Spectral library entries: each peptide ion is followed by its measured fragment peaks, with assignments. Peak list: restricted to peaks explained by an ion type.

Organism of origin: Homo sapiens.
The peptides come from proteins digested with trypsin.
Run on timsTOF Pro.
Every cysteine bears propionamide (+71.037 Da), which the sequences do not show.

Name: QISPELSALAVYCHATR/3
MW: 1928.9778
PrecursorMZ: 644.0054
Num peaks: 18
340.188 14 int(PEL)
347.206 26 y3
411.190 14 y6(2+)
484.266 34 y4
534.611 15 y14(3+)
611.342 18 int(PELSAL)
631.821 15 y11(2+)
641.285 14 y5-17
658.307 51 y5
688.367 14 y12(2+)
737.381 17 b7-18
808.420 14 b8-18
821.374 100 y6
920.442 64 y7
991.477 68 y8
992.537 14 b10-18
1104.565 28 y9
1262.625 34 y11
P(correct): 99%

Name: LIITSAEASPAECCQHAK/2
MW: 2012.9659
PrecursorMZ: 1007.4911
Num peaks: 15
227.176 13 b2
581.363 25 b6-18
657.314 23 y5
728.418 25 b7
781.447 24 b8-18
831.358 21 y6
837.863 31 y15(2+)
886.487 21 b9
998.982 20 precursor-17(2+)
1128.490 100 y9
1215.527 47 y10
1286.561 18 y11
1287.554 21 y11+i
1415.604 14 y12
1573.673 12 y14
P(correct): 99%

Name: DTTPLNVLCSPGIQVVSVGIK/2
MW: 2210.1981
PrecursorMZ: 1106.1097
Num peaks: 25
317.219 30 y3
325.185 19 int(PLN)
503.321 45 y5
537.337 18 int(PLNVL)
602.385 32 y6
625.288 21 b6-17
642.308 15 b6
723.368 13 b7-18
724.346 16 b7-17
741.381 87 b7
829.521 10 y8
842.484 17 y16(2+)
854.463 48 b8
947.545 100 y18(2+)
998.075 15 y19(2+)
1010.494 11 b9-18
1028.515 16 b9
1096.675 82 y11
1097.599 21 precursor-17(2+)
1098.512 10 b10-17
1099.513 10 b10-17+i
1115.541 32 b10
1183.703 33 y12
1357.740 29 y13
1470.829 38 y14
P(correct): 99%

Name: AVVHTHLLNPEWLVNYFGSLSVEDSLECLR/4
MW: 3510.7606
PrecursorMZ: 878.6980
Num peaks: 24
413.183 19 int(PEW)
462.250 37 y3
591.294 88 y4
606.331 61 b11(2+)
699.372 30 b12(2+)
699.870 48 b12(2+)+i
704.375 33 y5
755.911 23 b13(2+)
756.414 27 b13(2+)+i
791.403 34 y6
805.442 26 b14(2+)
862.470 14 b15(2+)
906.433 69 y7
944.002 12 b16(2+)
985.558 30 b9
1017.534 19 b17(2+)
1018.466 15 y8-17
1035.479 100 y8
1081.058 19 b19-17(2+)
1089.557 18 b19(2+)
1134.542 53 y9
1180.604 36 b21-18(2+)
1189.628 20 b21(2+)
1221.575 39 y10
P(correct): 99%